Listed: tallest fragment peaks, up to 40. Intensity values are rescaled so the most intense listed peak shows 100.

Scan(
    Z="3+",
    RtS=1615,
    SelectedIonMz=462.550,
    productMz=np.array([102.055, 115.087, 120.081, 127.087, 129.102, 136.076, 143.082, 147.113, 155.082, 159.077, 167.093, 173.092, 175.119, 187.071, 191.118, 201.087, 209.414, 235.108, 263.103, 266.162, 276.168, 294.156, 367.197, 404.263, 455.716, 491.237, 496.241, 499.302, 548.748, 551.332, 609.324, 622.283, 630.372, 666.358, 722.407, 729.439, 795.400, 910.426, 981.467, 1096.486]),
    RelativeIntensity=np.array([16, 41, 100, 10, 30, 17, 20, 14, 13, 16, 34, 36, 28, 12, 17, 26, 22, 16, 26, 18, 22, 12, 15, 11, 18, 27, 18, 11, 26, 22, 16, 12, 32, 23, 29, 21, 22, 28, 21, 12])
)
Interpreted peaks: y1+ +R at 175.12 | y2+ +T at 276.17 | y3+ +K at 404.26 | y4+ +F at 551.33 | y5+ +D at 666.36 | y6+ +E at 795.40 | y7+ +D at 910.43 | y7++ at 455.72 | y8+ +A at 981.47 | y8++ at 491.24 | y9+ +D at 1096.49 | y9++ at 548.75 | y10++ +F at 622.28 | b2+ +AA at 143.08 | a2+ at 115.09 | internal DA-CO at 159.08 | internal DA at 187.07 | internal FD-CO at 235.11 | internal FD at 263.10 | imm. E at 102.06 | imm. F at 120.08
Top hit: AAFDADEDFKTR (firm, 99%)
Modified residues: none; Molecular formula: C60H88N16O22; Intensity explained: 57%; From protein: arginine--tRNA ligase (TGGT1_210840, S7UKP6)

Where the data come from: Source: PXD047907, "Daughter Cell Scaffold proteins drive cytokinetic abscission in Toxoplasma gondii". Species: Toxoplasma gondii GT1. The enzyme used for digestion was trypsin. Analysis was carried out on Q Exactive.